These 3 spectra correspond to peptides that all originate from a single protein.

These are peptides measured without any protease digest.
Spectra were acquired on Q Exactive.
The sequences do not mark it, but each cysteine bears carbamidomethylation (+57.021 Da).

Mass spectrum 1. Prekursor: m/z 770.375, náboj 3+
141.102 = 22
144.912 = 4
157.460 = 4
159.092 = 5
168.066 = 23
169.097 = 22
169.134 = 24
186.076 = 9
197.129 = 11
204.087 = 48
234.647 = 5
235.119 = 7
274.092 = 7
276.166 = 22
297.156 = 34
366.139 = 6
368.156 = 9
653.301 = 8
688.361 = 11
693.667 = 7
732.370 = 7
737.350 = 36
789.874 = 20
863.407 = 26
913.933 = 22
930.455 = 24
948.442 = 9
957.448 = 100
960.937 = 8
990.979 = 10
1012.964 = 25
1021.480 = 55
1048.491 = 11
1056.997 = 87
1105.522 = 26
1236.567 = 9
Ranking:
#1 VPAQSTFWRPQTQEERPHD, near certain
What each peak is:
- internal-PA-CO, 141.102
- imm(W), 159.092
- internal-PA, 169.097
- a2, 169.134
- b2, 197.129
- internal-PH, 235.119
- internal-PAQ, 297.156
- y3, 368.156
- y5, 653.301
- y18+++, 737.350
- y12++, 789.874
- y13++, 863.407
- y14++, 913.933
- y15-H2O++, 948.442
- y15++, 957.448
- y16-NH3++, 1012.964
- y16++, 1021.480
- y17-NH3++, 1048.491
- y17++, 1056.997
- y18++, 1105.522
- y10, 1236.567

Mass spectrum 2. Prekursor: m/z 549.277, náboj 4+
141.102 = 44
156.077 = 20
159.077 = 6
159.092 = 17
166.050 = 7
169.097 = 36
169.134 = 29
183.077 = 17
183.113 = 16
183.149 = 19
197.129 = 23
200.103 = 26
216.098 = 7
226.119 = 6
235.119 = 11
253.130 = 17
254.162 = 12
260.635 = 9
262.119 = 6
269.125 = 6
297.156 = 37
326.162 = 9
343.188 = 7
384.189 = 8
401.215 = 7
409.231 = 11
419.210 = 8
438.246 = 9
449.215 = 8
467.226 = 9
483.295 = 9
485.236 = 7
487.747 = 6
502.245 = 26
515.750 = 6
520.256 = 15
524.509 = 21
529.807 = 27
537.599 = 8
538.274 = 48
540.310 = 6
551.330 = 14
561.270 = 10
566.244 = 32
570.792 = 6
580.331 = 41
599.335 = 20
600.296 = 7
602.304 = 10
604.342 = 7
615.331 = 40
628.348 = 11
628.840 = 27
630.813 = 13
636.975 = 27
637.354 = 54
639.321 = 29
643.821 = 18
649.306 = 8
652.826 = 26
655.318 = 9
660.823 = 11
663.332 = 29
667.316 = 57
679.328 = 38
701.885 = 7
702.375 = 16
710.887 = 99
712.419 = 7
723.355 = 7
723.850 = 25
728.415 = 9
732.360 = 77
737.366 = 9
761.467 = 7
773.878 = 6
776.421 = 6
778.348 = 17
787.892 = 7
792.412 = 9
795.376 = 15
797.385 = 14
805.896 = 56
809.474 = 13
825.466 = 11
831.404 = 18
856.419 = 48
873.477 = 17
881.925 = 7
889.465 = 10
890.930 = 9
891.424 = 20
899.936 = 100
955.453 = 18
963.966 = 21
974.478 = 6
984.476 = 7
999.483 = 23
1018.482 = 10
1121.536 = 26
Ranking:
#1 VPAQSTFWRPQTQEERPH, near certain
What each peak is:
- internal-PA-CO, 141.102
- y1, 156.077
- imm(W), 159.092
- internal-PA, 169.097
- a2, 169.134
- b2, 197.129
- internal-AQ, 200.103
- internal-QS, 216.098
- internal-PQ, 226.119
- y2-H2O, 235.119
- y2, 253.130
- internal-RP, 254.162
- y4-H2O++, 260.635
- internal-PAQ, 297.156
- internal-WR, 343.188
- internal-PAQS, 384.189
- y3, 409.231
- internal-PAQST, 485.236
- y17++++, 524.509
- y12+++, 537.599
- y4, 538.274
- y9++, 561.270
- y14+++, 600.296
- y10-NH3++, 630.813
- y10++, 639.321
- y5-H2O, 649.306
- y5, 667.316
- y11-H2O++, 723.355
- y11-NH3++, 723.850
- y11++, 732.360
- y6-NH3, 778.348
- y6, 795.376
- y12-NH3++, 797.385
- y12++, 805.896
- y13++, 856.419
- y14-H2O++, 890.930
- y14-NH3++, 891.424
- y14++, 899.936
- y15-NH3++, 955.453
- y15++, 963.966
- y16++, 999.483
- y9, 1121.536

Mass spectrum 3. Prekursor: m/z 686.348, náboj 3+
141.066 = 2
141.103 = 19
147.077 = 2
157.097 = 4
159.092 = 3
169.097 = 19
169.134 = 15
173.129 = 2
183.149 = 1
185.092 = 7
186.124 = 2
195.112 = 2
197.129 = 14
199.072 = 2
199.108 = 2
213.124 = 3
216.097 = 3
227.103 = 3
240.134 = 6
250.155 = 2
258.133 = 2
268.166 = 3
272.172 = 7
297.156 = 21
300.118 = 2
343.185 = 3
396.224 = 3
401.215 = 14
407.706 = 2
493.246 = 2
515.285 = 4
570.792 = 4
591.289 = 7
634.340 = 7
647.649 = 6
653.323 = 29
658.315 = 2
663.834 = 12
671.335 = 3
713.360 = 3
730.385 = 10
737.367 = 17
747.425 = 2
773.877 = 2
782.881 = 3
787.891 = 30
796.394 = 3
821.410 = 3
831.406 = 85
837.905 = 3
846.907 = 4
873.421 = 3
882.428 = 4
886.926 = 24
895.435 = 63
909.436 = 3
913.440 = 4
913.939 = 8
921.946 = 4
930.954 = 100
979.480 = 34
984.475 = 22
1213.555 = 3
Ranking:
#1 VPAQSTFWRPQTQEERP, near certain
What each peak is:
- internal-PA-CO, 141.103
- imm(W), 159.092
- internal-PA, 169.097
- a2, 169.134
- b2, 197.129
- internal-QS, 216.097
- b3-H2O, 250.155
- b3, 268.166
- y2, 272.172
- internal-PAQ, 297.156
- b4, 396.224
- y3, 401.215
- y9++, 570.792
- y16+++, 653.323
- y5, 658.315
- y10++, 663.834
- b7-H2O, 713.360
- y11++, 737.367
- y12++, 787.891
- y13++, 831.406
- y14-NH3++, 886.926
- y14++, 895.435
- y15-H2O++, 921.946
- y15++, 930.954
- y16++, 979.480
- y8, 984.475

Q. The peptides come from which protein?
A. Transmembrane protein C16orf54 homolog (Q8C708, Mus musculus).

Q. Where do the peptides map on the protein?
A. VPAQSTFWRPQTQEERP (146-162), VPAQSTFWRPQTQEERPH (146-163), VPAQSTFWRPQTQEERPHD (146-164).

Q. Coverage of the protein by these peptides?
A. 19/225 residues (8%).